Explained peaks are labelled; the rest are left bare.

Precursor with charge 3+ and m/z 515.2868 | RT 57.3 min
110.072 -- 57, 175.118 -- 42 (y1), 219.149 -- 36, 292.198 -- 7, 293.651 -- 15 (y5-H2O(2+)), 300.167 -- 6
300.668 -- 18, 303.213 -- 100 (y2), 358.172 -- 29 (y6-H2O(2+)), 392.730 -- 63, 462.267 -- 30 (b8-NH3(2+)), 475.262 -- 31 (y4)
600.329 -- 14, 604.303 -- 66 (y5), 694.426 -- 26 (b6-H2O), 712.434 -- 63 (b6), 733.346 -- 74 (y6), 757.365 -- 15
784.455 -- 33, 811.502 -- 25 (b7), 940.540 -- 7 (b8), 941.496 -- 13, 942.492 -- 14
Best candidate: ILREVTVEEGDKR (prob. 0.99)
Modifications: none
Error: +1.3 ppm
Matched intensity: 65%
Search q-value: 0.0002
Protein match: UDP-3-O-acyl-N-acetylglucosamine deacetylase (lpxC, Q88N71)
Residues: 131-143
Taxon: Pseudomonas putida
Measured neutral mass: 1542.839 Da
Stretches of unproven order: I1-T6, G10-D11

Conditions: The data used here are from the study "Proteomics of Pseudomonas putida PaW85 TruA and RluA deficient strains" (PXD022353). The sample was sourced from Pseudomonas putida KT2440. Sample conditions: strain: PaW85 (KT2440 isogenic); material: whole cells; genotype: truA deletion; medium: M9 glucose + casamino acids; time: mid-log phase. The proteins underwent trypsin digestion. Which instrument? LTQ Orbitrap XL.